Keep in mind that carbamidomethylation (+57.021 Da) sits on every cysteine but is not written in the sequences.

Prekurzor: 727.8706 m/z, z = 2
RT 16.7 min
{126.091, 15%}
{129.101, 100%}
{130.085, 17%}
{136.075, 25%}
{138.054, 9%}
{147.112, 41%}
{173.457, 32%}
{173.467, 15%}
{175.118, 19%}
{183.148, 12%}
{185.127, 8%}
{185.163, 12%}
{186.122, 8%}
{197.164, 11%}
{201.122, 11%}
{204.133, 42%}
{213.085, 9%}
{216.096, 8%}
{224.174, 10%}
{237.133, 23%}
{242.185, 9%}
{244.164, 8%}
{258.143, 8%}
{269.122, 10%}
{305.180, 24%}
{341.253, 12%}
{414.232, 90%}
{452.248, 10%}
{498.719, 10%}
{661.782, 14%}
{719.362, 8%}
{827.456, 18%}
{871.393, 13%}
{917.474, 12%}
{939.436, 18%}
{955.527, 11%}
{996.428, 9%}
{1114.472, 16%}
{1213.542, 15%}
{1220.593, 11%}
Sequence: KLVNECTGTFTGK
Estimated confidence: 99%
Modifications: only the fixed ones; Monoisotopic mass: 1453.7235 Da; Measured neutral mass: 1453.727 Da
What each peak is:
m/z 147.112: y1
m/z 204.133: y2
m/z 305.180: y3
m/z 452.248: y4
m/z 871.393: y8
m/z 1114.472: y10
m/z 1213.542: y11
m/z 242.185: b2
m/z 341.253: b3
m/z 129.101: y1-H2O
m/z 130.085: y1-NH3
m/z 186.122: y2-H2O
m/z 224.174: b2-H2O

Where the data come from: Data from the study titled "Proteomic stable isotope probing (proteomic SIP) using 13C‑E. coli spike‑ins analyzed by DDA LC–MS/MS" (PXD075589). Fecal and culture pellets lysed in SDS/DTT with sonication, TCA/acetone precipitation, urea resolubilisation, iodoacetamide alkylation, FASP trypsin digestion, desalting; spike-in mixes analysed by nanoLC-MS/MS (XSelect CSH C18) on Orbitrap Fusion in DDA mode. Conditions of this sample: organism: mouse gut microbiome with Escherichia coli spike-in; material: feces peptides spiked with E. coli peptides; treatment: 13C-labeled E. coli peptide spike-in; dose: 50 atom% 13C. The enzyme used for digestion was trypsin. Which instrument and fragmentation? Orbitrap Fusion and HCD.